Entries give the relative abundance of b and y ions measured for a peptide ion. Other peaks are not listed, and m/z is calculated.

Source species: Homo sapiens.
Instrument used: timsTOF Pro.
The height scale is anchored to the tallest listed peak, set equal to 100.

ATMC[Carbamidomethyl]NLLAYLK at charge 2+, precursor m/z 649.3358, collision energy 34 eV
[260.20, 91] [y2]
[423.26, 96] [y3]
[494.30, 72] [y4]
[578.21, 70] [b5]
[607.38, 31] [y5]
[691.29, 16] [b6]
[720.47, 58] [y6]
[804.37, 12] [b7]
[834.51, 100] [y7]
[875.41, 12] [b8]
[994.54, 60] [y8]
[1125.58, 68] [y9]

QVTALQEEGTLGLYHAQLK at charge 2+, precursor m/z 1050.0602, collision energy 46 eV
[329.18, 62] [b3]
[400.22, 36] [b4]
[459.29, 82] [y4]
[513.30, 66] [b5]
[596.35, 100] [y5]
[641.36, 66] [b6]
[759.41, 62] [y6]
[770.40, 43] [b7]
[899.45, 18] [b8]
[929.52, 71] [y8]
[1042.60, 38] [y9]
[1200.67, 77] [y11]
[1329.72, 44] [y12]

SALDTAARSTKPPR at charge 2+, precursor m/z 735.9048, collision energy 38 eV
[369.22, 100] [y3]
[387.19, 51] [b4]
[497.32, 16] [y4]
[559.27, 55] [b6]
[598.37, 55] [y5]
[685.40, 18] [y6]
[873.44, 16] [b9]
[1102.59, 31] [b11]